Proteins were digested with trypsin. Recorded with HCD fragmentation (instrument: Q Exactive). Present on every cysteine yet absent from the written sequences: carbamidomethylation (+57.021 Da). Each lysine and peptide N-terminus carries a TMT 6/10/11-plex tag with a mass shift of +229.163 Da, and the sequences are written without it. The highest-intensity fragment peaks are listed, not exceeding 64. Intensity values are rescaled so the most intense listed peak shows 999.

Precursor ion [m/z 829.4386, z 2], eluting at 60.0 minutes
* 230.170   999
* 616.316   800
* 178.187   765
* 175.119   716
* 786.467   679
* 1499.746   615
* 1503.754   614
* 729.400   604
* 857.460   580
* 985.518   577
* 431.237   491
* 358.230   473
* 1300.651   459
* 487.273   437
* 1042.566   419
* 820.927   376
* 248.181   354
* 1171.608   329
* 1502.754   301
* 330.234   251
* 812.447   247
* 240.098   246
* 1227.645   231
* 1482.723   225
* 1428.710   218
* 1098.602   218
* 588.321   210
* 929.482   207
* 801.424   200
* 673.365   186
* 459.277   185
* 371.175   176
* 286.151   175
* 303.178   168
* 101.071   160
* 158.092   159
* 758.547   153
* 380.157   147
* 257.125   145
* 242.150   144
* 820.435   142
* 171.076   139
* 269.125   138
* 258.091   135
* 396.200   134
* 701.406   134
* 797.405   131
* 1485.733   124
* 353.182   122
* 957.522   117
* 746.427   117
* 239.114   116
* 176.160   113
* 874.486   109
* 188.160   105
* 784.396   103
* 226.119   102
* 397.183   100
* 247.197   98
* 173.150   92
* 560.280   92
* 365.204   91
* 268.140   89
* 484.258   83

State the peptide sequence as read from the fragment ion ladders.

The precursor's neutral mass is 1656.863 Da, given m/z 829.4386 and charge 2+.

y series read C-terminus first; origin at water plus a proton (19.018):
y1 175.119: +156.101 = R
y2 303.178: +128.059 = Q
y3 431.237: +128.059 = Q
y4 560.280: +129.043 = E
y5 673.365: +113.085 = L/I
y6 801.424: +128.059 = Q
y7 929.482: +128.058 = Q
y8 1042.566: +113.084 = L/I
y9 1171.608: +129.042 = E
y10 1300.651: +129.043 = E
Whole peptide (MH+) minus the last y ion: 357.22 = Q with the terminal +229.16

Take a proton (1.007) as the start and read the b series from the N-terminus:
b1 358.230: +357.223 = Q with the terminal +229.16
b2 487.273: +129.043 = E
b3 616.316: +129.043 = E
b4 729.400: +113.084 = L/I
b5 857.460: +128.060 = Q
b6 985.518: +128.058 = Q
b7 1098.602: +113.084 = L/I
b8 1227.645: +129.043 = E
What remains between the final b ion and the whole peptide (MH+, less water)? 412.21 = residues left unassigned

Assigned peptide QEELQQLEQQR, theoretical mass 1656.863 Da. Caveat: nothing in these steps tells L from I.

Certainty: confident
Explained peaks:
Imm-Q	101.071
y1-NH3	158.092
y1	175.119
cleaved tag	230.170
internal-LQ	242.150
internal-QQ	257.125
y2-NH3	286.151
y2	303.178
a1	330.234
b1	358.230
y3	431.237
a2	459.277
b2	487.273
y4	560.280
a3	588.321
b3	616.316
y5	673.365
a4	701.406
b4	729.400
y6-NH3	784.396
y6	801.424
precursor-H2O^2	820.435
precursor-NH3^2	820.927
b5	857.460
y7	929.482
a6	957.522
b6	985.518
y8	1042.566
b7	1098.602
y9	1171.608
b8	1227.645
y10	1300.651